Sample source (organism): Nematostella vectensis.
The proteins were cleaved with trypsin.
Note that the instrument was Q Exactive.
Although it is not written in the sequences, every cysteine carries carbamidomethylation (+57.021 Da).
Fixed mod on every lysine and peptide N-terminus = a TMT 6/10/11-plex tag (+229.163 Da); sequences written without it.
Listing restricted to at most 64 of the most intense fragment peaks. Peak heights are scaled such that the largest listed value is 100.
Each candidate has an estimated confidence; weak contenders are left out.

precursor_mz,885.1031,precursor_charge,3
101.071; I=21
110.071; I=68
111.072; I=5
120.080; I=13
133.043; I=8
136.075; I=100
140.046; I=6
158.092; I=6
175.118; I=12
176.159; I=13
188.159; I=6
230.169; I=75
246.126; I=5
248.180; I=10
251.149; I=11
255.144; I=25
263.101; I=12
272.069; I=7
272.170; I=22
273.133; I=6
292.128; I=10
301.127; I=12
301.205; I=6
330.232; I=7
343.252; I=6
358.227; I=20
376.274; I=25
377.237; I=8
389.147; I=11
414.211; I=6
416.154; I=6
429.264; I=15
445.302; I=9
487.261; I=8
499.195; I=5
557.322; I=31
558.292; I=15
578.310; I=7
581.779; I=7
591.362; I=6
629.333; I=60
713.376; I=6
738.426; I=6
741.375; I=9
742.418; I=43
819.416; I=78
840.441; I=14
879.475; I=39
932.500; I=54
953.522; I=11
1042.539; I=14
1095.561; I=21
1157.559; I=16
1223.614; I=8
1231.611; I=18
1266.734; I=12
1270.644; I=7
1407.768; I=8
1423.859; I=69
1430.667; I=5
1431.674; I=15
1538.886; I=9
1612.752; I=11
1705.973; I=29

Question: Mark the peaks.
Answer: 175.118 = y(1) | 272.170 = y(2) | 487.261 = y(4) | 558.292 = y(5) | 629.333 = y(6) | 742.418 = y(7) | 879.475 = y(8) | 1042.539 = y(9) | 1157.559 = y(10) | 1270.644 = y(11) | 1430.667 = y(12) | 358.227 = b(1) | 429.264 = b(2) | 557.322 = b(3) | 819.416 = b(5) | 932.500 = b(6) | 1095.561 = b(7) | 1223.614 = b(8) | 158.092 = y(1)-NH3 | 255.144 = y(2)-NH3 | 330.232 = a(1) | 251.149 = internal-HL | 263.101 = internal-FD | 273.133 = internal-YH-CO | 292.128 = internal-YQ | 301.127 = internal-YH | 389.147 = internal-CLD | 414.211 = internal-YHL | 416.154 = internal-DYH | 101.071 = imm Q | 110.071 = imm H | 120.080 = imm F | 133.043 = imm C(cam) | 136.075 = imm Y | 230.169 = tag ion

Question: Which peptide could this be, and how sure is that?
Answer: QAQFDLYQCLDYHLAASQPR
Chance of being right: 0.99
Could also be: nothing close

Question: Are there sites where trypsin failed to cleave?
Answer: None present.

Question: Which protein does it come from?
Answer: Laminin subunit beta-1 (NEMVEDRAFT_v1g187372, A7S9X8), residues 707 to 726.